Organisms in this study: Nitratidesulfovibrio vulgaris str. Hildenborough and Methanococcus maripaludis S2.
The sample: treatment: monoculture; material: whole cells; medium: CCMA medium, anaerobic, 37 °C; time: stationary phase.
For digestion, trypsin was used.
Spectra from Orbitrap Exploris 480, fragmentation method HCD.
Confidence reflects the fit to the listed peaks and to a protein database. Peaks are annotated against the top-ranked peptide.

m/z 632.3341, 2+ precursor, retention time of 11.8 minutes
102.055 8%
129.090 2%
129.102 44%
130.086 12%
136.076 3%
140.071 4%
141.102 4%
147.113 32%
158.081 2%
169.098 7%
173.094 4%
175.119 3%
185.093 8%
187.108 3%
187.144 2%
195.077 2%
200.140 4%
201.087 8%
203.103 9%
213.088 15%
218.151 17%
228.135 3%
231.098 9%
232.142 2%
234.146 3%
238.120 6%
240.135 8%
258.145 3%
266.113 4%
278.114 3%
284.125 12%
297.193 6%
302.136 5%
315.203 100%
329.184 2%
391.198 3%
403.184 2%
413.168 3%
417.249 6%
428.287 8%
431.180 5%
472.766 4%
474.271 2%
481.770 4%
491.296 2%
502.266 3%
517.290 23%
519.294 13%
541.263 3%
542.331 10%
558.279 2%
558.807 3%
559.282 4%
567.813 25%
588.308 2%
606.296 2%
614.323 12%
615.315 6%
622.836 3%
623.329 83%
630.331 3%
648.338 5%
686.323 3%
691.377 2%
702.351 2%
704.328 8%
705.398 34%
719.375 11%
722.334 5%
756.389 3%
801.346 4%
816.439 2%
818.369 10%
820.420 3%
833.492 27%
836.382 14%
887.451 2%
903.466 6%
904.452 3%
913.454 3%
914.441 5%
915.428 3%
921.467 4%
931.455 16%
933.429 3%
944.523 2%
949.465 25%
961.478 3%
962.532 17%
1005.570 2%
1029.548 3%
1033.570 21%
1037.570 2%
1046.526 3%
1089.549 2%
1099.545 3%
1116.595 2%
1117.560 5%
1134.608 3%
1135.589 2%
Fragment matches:
147.113  y1
218.151  y2
315.203  y3
428.287  y4
542.331  y5
705.398  y6
833.492  y7
417.249  y7++
962.532  y8
481.770  y8++
1033.570  y9
517.290  y9++
1134.608  y10
567.813  y10++
231.098  b2
302.136  b3
431.180  b4
722.334  b6
836.382  b7
949.465  b8
1046.526  b9
1117.560  b10
129.102  y1-H2O
130.086  y1-NH3
200.140  y2-H2O
297.193  y3-H2O
944.523  y8-H2O
472.766  y8-H2O++
558.807  y10-H2O++
213.088  b2-H2O
284.125  b3-H2O
413.168  b4-H2O
541.263  b5-H2O
704.328  b6-H2O
818.369  b7-H2O
931.455  b8-H2O
1099.545  b10-H2O
102.055  a1
203.103  a2
403.184  a4
921.467  a8
623.329  prec-H2O++
141.102  int PA-CO
169.098  int PA
173.094  int TA
201.087  int AE
228.135  int NI
240.135  int EK-H2O
258.145  int EK
278.114  int YN
329.184  int AEK
391.198  int YNI
519.294  int KYNI
136.076  immonium Y
Interpretation: ETAEKYNIPAK
Confidence: 99%
Alternatives: none
Mods: none | Elemental formula: C56H90N14O19 | Monoisotopic mass: 1262.6507 Da | Explained intensity: 82% | Cleavages seen: 10 of 10 | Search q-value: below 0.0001 | From protein: Glutamate-1-semialdehyde 2,1-aminomutase (hemL, Q6M0P5) | Residues: 339-349 | Taxon: Methanococcus maripaludis | Order not fixed by the main ion series: none